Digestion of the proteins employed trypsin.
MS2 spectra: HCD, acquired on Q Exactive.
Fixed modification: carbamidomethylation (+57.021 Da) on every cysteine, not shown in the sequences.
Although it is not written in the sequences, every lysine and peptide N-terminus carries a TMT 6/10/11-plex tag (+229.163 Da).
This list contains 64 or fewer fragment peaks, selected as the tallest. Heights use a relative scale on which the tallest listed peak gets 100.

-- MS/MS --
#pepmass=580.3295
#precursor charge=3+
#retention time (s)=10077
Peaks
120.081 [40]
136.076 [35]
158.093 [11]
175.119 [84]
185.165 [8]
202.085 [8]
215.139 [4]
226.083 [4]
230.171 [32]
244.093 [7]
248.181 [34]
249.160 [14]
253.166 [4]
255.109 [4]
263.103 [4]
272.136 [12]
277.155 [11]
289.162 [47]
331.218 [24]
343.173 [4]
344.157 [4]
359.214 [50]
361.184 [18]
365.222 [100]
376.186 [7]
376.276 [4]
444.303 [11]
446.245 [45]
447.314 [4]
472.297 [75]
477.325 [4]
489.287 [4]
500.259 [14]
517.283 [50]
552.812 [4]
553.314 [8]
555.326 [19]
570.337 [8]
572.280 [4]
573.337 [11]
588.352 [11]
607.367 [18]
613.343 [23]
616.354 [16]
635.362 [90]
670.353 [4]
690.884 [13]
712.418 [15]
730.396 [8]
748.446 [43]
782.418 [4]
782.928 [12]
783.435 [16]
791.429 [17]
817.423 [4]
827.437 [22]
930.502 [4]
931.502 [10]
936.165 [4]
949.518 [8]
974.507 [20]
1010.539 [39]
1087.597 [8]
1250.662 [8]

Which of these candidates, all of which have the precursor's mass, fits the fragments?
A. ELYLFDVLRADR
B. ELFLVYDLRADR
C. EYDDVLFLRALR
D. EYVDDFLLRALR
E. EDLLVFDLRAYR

A, ELYLFDVLRADR.

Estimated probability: 99%
Peak identities:
365.22 → y6^2+
635.36 → b3
175.12 → y1
472.30 → b2
517.28 → y4
359.21 → b1
748.45 → b4
120.08 → immonium F
1010.54 → b6
136.08 → immonium Y
230.17 → whole tag
331.22 → a1
613.34 → y5-NH3
827.44 → y7-NH3
974.51 → y8-NH3
607.37 → a3
361.18 → y3
783.44 → b11^2+ isotope
712.42 → y6-NH3
500.26 → y4-NH3
249.16 → internal LY-CO
690.88 → y11^2+
272.14 → y2-H2O
782.93 → b11^2+
158.09 → y1-NH3
444.30 → a2
277.16 → internal LY
1087.60 → y9-NH3
1250.66 → y10-NH3
376.19 → internal LFD
552.81 → y9^2+
344.16 → y3-NH3
343.17 → y3-H2O
263.10 → internal FD